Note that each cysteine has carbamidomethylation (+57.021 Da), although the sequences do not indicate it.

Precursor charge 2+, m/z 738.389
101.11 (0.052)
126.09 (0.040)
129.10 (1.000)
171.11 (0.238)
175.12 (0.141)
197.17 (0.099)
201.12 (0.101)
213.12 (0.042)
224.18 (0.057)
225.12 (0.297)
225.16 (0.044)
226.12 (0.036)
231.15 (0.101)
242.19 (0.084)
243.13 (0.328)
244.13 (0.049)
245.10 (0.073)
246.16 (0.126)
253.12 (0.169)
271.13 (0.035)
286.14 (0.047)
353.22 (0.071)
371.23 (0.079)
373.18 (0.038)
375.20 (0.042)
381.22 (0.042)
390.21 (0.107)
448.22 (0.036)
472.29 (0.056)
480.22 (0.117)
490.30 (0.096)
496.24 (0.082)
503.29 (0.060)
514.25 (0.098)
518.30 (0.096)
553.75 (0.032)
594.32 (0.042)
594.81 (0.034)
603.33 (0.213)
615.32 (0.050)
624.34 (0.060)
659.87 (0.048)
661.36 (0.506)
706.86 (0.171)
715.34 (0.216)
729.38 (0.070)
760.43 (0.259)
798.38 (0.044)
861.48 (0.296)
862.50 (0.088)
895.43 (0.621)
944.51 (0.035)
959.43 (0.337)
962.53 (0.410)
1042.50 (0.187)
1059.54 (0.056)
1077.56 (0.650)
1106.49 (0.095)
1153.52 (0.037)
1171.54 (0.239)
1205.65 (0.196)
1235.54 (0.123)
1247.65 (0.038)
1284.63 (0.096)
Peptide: [Acetyl]-DIKDTTVGTLSQR
Est. probability: 0.75
Also possible: something unlisted, probability 0.25
Precursor neutral mass: 1474.763 Da
Ion assignments:
mz,ion
101.11,imm K
175.12,y1
201.12,int TV
242.19,int IK
243.13,a2
253.12,b2-H2O
271.13,b2
371.23,a3
373.18,y3-NH3
381.22,b3-H2O
390.21,y3
496.24,b4-H2O
503.29,y4
514.25,b4
594.32,y11-H2O^2
594.81,y11-NH3^2
603.33,y11^2
659.87,y12^2
661.36,y6
729.38,p-H2O^2
760.43,y7
861.48,y8
944.51,y9-H2O
962.53,y9
1059.54,y10-H2O
1077.56,y10
1205.65,y11
1284.63,b12-NH3

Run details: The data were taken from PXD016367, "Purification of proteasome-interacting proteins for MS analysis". Source organism: Homo sapiens. The sample: strain: HCT116; material: cells; genotype: PSMD6-EGFP-3xFLAG knock-in (homozygous); treatment: formaldehyde cross-linking 0.2%; extract: anti-FLAG pull-down, FLAG peptide elution. Cleaved with trypsin. Mass spectrometer Q Exactive, fragmentation HCD.